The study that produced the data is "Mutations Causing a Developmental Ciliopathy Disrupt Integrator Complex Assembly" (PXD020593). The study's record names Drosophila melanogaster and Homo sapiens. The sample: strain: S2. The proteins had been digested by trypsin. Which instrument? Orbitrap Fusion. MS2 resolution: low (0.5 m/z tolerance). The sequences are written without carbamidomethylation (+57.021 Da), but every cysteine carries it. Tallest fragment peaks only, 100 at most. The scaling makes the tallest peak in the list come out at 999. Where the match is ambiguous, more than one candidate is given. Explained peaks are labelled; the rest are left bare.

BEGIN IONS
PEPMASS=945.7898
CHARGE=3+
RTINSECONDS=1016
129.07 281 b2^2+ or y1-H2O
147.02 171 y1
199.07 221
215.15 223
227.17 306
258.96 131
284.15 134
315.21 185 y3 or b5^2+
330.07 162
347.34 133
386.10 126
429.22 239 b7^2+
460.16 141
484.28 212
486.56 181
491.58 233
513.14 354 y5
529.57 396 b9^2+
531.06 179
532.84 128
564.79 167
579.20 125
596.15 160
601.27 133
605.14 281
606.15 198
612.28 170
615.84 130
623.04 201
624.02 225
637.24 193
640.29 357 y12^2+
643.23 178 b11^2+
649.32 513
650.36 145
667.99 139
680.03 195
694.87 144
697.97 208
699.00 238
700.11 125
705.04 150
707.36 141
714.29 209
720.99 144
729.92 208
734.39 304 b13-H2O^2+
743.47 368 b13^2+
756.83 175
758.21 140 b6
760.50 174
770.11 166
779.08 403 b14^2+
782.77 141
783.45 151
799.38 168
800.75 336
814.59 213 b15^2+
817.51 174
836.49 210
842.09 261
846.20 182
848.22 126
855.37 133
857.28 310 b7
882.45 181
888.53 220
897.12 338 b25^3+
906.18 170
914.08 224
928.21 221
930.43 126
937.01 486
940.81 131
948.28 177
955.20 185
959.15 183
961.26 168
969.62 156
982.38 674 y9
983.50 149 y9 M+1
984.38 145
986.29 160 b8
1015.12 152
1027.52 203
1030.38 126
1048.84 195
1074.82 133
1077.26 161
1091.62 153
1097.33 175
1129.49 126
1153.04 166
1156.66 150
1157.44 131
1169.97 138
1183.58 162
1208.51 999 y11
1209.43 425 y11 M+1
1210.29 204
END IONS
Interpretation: KQKDEEVEAVEEAAAPEPEDQPTPAK
Conf.: 99%
Mods: none | Monoisotopic mass: 2834.3458 Da | Error: +0.6 ppm | Bond coverage: 11 of 25 | Residues the ladder does not order: K1-E6, V10-E11, E12-A13, P16-E17, P18-Q21, P22-A25